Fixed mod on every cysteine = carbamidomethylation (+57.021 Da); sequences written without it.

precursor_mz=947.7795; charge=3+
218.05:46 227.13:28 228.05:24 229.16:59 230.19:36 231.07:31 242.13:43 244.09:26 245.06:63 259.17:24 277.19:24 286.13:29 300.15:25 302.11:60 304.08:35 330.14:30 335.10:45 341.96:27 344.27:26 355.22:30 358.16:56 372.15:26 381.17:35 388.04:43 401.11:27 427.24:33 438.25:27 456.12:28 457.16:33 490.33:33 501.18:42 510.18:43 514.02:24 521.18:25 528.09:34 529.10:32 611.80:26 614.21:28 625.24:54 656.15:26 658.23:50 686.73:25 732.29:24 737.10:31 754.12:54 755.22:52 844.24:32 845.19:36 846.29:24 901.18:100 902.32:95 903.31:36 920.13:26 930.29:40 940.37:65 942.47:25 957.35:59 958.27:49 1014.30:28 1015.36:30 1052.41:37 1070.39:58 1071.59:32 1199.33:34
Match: IADQTEGELIGDEVLDELFEDEYAK [50%]; or IADQTEGELLGDEVLDELFEDEYAK [50%]
Mass alone cannot separate the I and L versions.
Marked peaks for the first candidate:
218.05,y2
300.15,b3
381.17,y3
510.18,y4
625.24,y5
658.23,b6
686.73,b13++ or y11++
754.12,y6
844.24,b8
901.18,y7
940.37,b9-NH3
957.35,b9
1014.30,y8
1052.41,b10-H2O
1070.39,b10
1071.59,b10 13C

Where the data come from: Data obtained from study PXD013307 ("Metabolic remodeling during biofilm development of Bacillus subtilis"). Organism of origin: Bacillus subtilis subsp. subtilis NCIB 3610 = ATCC 6051 = DSM 10. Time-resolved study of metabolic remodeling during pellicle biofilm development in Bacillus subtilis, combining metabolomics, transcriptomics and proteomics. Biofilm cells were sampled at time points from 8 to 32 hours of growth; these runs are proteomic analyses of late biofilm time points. Sample conditions: strain: NCIB 3610; material: pellicle biofilm cells; time: 32 h. Digest: trypsin. Fragmentation = HCD. Fragment m/z values are accurate only to about 0.5.